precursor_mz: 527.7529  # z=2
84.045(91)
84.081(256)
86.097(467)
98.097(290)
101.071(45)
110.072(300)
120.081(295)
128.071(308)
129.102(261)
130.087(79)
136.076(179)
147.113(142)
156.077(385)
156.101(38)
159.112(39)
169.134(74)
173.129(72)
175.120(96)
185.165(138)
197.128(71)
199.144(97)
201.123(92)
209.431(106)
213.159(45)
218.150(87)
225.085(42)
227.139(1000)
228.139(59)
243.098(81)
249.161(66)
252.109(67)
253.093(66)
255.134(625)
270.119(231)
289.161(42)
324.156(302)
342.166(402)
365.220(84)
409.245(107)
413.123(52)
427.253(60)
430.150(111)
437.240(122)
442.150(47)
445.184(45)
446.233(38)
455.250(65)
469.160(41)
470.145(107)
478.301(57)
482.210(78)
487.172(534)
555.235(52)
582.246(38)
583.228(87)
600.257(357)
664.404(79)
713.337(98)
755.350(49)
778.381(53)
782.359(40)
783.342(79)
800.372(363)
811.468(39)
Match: [Delta:H(2)C(2)]-VESLLGC[Carbamidomethyl]NH
Reliability: good, 90%
PTMs: an acetaldehyde adduct on the N-terminus and carbamidomethylation on C7; Precursor error: -0.1 ppm; Share of listed intensity explained: 66%; Bond coverage: 7 of 8; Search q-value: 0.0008; Residues the ladder does not order: V1-E2
Marked peaks: 227.139 = a2 | 255.134 = b2 | 487.172 = y4 | 86.097 = L/I immonium | 342.166 = b3 | 156.077 = y1 | 800.372 = y7 | 600.257 = y5 | 324.156 = b3-H2O | 110.072 = H immonium | 98.097 = a1 | 270.119 = y2 | 437.240 = b4-H2O | 430.150 = y3 | 470.145 = y4-NH3 | 713.337 = y6 | 201.123 = internal-SL | 84.045 = E-H2O immonium | 583.228 = y5-NH3 | 783.342 = y7-NH3 | 173.129 = internal-SL-CO | 252.109 = y2-H2O | 253.093 = y2-NH3 | 455.250 = b4 | 427.253 = a4 | 413.123 = y3-NH3 | 445.184 = internal-LGC[Carbamidomethyl]N | 469.160 = y4-H2O | 782.359 = y7-H2O

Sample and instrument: Taxon: Ursus arctos arctos. Plasma proteomics of wild subadult Scandinavian brown bears sampled during hibernation (winter) and in the active state (summer). Paired winter and summer samples from the same bears allow identification of proteins linked to hibernation physiology. Protease used: trypsin. MS/MS on Q Exactive HF, fragmentation by HCD.